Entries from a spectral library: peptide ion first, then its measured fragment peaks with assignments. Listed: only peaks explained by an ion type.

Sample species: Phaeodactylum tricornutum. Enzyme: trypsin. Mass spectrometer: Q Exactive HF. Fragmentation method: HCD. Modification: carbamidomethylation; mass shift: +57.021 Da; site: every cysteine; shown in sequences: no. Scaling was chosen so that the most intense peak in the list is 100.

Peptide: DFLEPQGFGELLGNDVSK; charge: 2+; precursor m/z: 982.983
<peaks>
peak 120.081 / 59 = F immonium
peak 129.102 / 7 = y1-H2O+
peak 147.113 / 8 = y1+
peak 198.123 / 5 = int. PQ-CO
peak 226.118 / 22 = int. PQ
peak 234.145 / 18 = y2+
peak 235.107 / 67 = a2+
peak 243.133 / 17 = int. LE
peak 263.103 / 100 = b2+
peak 283.140 / 8 = int. PQG
peak 287.099 / 5 = int. GND
peak 376.184 / 25 = b3+
peak 400.183 / 4 = int. LGND
peak 619.303 / 25 = y6+
peak 732.386 / 18 = y7+
peak 845.470 / 8 = y8+
peak 1031.534 / 18 = y10+
peak 1235.618 / 23 = y12+
peak 1460.730 / 21 = y14+
peak 1461.728 / 24 = y14+ 13C
</peaks>
ID confidence: secure

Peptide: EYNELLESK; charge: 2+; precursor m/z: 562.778
<peaks>
peak 102.054 / 9 = a1+
peak 129.102 / 100 = y1-H2O+
peak 130.086 / 26 = y1-NH3+
peak 136.075 / 87 = Y immonium
peak 147.112 / 39 = y1+
peak 216.134 / 11 = y2-H2O+
peak 234.144 / 44 = y2+
peak 265.118 / 42 = a2+
peak 275.103 / 8 = b2-H2O+
peak 345.175 / 15 = y3-H2O+
peak 357.176 / 16 = int. NEL
peak 363.187 / 11 = y3+
peak 389.142 / 18 = b3-H2O+
peak 476.271 / 29 = y4+
peak 589.350 / 9 = y5+
peak 718.403 / 11 = y6+
</peaks>
ID confidence: secure